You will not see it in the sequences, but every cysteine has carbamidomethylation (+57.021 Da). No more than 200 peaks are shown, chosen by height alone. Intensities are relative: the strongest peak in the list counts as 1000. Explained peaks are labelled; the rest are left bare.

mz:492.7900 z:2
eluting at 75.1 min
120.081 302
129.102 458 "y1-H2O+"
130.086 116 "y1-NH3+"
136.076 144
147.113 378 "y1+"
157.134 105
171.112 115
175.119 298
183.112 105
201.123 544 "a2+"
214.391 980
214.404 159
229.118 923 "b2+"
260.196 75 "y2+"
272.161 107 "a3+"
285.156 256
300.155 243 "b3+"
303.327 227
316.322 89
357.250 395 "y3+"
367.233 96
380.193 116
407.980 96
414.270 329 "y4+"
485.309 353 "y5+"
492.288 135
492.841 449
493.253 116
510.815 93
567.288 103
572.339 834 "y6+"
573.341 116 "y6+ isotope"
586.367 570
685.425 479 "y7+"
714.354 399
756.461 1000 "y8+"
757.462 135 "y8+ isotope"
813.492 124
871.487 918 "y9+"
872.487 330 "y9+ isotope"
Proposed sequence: IN(+0.98)ALSAGPIK (99%)
PTMs: deamidation on N2 | Chemical formula: C44H77N11O14 | Precursor error: +0.3 ppm | Bond coverage: 9 of 9 | Protein match: Enoyl-[acyl-carrier-protein] reductase [NADH] (NAMH_0465, B9L8C5) | Residues: 182-191

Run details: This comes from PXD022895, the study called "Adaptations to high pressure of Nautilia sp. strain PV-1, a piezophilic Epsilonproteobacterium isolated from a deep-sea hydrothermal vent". The sample originates from Nautilia sp. PV-1. Experimental condition: strain: PV-1; material: cells; genome: NZ_CP026530. Digest: trypsin. The instrument in this experiment was Q Exactive HF.